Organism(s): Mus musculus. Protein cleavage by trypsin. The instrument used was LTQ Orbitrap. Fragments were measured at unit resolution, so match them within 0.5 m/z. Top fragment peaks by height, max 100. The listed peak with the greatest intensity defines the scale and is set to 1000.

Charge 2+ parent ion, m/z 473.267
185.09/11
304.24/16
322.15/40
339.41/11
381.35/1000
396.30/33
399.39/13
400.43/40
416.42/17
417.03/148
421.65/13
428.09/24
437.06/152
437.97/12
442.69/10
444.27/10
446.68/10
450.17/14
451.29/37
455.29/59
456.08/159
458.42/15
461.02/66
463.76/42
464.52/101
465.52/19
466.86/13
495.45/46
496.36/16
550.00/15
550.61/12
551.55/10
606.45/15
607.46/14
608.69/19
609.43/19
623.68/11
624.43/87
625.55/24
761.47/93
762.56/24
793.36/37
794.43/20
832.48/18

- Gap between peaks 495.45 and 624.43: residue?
  It works out to 128.98, which fits glutamate (E) (residue mass 129.04).

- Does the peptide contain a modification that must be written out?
  Yes, the following: a heavy SILAC label on K8.

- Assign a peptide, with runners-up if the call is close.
  LAHEVGWK[+6.0201]
Confidence: very strong

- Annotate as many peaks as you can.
  - y_6^2, 381.35
- y_3, 396.30
- y_7^2, 417.03
- b_4, 451.29
- parent-H2O^2, 464.52
- y_4, 495.45
- y_4 13C, 496.36
- y_5, 624.43
- y_5 13C, 625.55
- y_6, 761.47
- y_6 13C, 762.56
- b_7, 793.36
- b_7 13C, 794.43

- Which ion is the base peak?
  m/z 381.35 corresponds to y_6^2, i.e. the last 6 residues (HEVGWK), charge 2+.

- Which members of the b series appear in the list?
  b4 and b7.